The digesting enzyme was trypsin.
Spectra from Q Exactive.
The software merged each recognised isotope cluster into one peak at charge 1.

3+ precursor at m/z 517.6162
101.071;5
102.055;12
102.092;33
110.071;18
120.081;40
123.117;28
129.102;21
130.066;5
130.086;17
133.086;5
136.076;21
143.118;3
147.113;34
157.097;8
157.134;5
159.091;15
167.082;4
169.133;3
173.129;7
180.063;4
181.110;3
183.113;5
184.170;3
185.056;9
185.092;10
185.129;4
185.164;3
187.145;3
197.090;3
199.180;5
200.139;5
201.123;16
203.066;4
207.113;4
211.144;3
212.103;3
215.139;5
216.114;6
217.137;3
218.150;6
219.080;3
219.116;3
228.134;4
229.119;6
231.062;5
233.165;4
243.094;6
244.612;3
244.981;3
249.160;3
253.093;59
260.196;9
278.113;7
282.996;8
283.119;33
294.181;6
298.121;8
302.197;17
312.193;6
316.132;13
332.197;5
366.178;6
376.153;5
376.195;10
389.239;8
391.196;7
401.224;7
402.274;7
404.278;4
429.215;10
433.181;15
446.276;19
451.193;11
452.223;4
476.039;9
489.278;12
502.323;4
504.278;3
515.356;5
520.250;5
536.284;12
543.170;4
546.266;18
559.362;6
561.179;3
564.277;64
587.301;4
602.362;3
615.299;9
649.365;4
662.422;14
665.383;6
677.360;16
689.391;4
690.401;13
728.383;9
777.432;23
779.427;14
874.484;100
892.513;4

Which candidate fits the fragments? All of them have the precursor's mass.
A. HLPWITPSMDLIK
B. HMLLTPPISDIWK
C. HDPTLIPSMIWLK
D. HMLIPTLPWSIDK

Answer: C
In terms of matched b and y ions, the counts are 3 for A, 2 for B, 11 for C and 1 for D.

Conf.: 0.99
Assigned peaks: 110.071 = H immonium; 129.102 = y(1)-H2O; 130.086 = y(1)-NH3; 147.113 = y(1); 157.097 = internal PS-CO; 159.091 = W immonium; 167.082 = internal PS-H2O; 185.092 = internal PS; 187.145 = internal TL-CO; 211.144 = internal IP; 215.139 = internal TL; 219.080 = internal SM; 253.093 = b(2); 260.196 = y(2); 294.181 = internal PTL-H2O; 298.121 = internal PSM-H2O; 312.193 = internal PTL; 316.132 = internal PSM; 429.215 = internal IPSM; 433.181 = b(4)-H2O; 446.276 = y(3); 451.193 = b(4); 536.284 = a(5); 546.266 = b(5)-H2O; 559.362 = y(4); 564.277 = b(5); 615.299 = internal PSMIW; 649.365 = a(6); 677.360 = b(6); 690.401 = y(5); 728.383 = internal PSMIWL; 777.432 = y(6); 874.484 = y(7)